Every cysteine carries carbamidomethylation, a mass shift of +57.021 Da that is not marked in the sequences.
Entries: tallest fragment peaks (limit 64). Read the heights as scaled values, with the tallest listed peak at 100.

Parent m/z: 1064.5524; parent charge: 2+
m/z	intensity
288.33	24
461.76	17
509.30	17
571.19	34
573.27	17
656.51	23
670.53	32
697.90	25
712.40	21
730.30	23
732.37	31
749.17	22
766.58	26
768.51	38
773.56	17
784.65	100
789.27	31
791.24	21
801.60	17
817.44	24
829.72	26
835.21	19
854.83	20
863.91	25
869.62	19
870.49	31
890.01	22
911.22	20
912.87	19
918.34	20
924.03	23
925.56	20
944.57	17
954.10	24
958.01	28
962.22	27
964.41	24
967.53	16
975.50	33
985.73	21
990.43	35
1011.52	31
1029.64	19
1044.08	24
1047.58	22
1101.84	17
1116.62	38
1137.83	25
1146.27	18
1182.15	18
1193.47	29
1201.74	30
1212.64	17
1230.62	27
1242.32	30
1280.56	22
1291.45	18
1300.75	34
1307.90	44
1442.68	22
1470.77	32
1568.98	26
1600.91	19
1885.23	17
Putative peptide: IAEDTGAVAVM[Oxidation]ALEAVPADIR
How sure: fairly confident, 90%
Alternatives: none found
Chemical formula: C91H154N24O32S
Calculated monoisotopic mass: 2127.0882 Da
Share of listed intensity explained: 13%
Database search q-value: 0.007
Fragment matches: 288.33 is y2, 571.19 is y5, 670.53 is y6, 870.49 is y8, 1201.74 is y11, 1300.75 is y12, 1470.77 is y14

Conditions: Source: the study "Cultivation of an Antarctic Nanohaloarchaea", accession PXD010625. Sample conditions: run type: fraction series; organism: Candidatus Nanohaloarchaeum antarcticus with Halorubrum lacusprofundi (enrichment co-culture); material: cells (whole cell protein extract); extract: SDS-PAGE gel slice, in-gel trypsin digest; fraction: gel slice below 52 kDa. The proteins underwent trypsin digestion. Note that the instrument was Orbitrap Fusion Lumos. Fragment tolerance: 0.5 m/z.